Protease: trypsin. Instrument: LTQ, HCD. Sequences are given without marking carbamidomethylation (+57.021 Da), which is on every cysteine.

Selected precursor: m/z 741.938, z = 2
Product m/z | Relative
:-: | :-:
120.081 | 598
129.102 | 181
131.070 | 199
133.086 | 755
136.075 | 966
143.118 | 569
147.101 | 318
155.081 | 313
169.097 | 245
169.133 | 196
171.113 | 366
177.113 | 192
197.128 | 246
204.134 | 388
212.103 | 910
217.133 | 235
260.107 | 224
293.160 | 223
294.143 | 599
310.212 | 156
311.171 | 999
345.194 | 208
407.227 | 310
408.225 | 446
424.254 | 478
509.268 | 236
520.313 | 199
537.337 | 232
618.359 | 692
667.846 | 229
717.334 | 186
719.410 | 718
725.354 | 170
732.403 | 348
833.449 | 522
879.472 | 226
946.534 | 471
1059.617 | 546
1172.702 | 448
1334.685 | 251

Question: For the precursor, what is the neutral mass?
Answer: Taking the proton mass 1.00728 off the m/z and then multiplying by 2 gives 1481.861 Da.

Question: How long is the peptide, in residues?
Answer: Residue count: 14.

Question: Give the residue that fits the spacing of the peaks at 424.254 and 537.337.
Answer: The match is leucine or isoleucine (L/I): gap 113.083, residue mass 113.084.

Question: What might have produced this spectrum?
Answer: NPVLLLNPLGGFTK
Estimated probability: 99%
Next best: none close

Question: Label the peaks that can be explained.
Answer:
ion	m/z
immonium F	120.081
y1-H2O	129.102
LG-CO internal	143.118
PV-CO internal	169.133
LG internal	171.113
PV internal	197.128
b2	212.103
b3-H2O	293.160
b3-NH3	294.143
PVL internal	310.212
b3	311.171
b4-NH3	407.227
y8-H2O^2+	408.225
b4	424.254
y5	509.268
b5-NH3	520.313
b5	537.337
y7	719.410
y8	833.449
y9	946.534
y10	1059.617
y11	1172.702

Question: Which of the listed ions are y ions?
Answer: y5, y7, y8, y9, y10 and y11.

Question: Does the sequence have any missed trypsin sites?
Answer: Missed sites: 0.